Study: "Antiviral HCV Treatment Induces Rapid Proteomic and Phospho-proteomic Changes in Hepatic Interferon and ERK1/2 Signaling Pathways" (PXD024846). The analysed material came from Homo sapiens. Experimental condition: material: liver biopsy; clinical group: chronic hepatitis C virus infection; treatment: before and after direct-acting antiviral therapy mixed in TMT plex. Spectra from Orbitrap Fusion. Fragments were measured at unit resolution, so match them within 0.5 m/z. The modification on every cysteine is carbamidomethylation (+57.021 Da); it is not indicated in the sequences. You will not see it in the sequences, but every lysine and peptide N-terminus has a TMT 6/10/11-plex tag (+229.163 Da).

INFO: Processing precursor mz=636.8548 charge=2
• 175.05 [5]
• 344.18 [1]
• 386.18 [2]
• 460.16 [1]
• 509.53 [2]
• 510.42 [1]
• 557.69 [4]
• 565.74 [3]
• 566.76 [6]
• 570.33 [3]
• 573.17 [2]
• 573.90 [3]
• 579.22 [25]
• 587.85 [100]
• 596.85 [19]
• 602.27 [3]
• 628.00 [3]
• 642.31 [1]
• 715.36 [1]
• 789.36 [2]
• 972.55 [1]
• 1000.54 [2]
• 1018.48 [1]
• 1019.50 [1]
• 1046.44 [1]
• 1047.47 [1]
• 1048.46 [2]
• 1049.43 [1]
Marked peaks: 175.05 y1; 573.17 y5; 587.85 precursor-H3PO4++; 602.27 b3-H3PO4; 628.00 precursor-H2O++; 642.31 y6-H3PO4; 715.36 b4-H3PO4; 789.36 y7-H3PO4; 1000.54 b7-H3PO4
Likeliest peptide: RFS[Phospho]IATLR 99%
Precursor mass error: -0.3 ppm | Bonds covered: 2 of 7 | Order taken from the database: R1-S3, I4-L7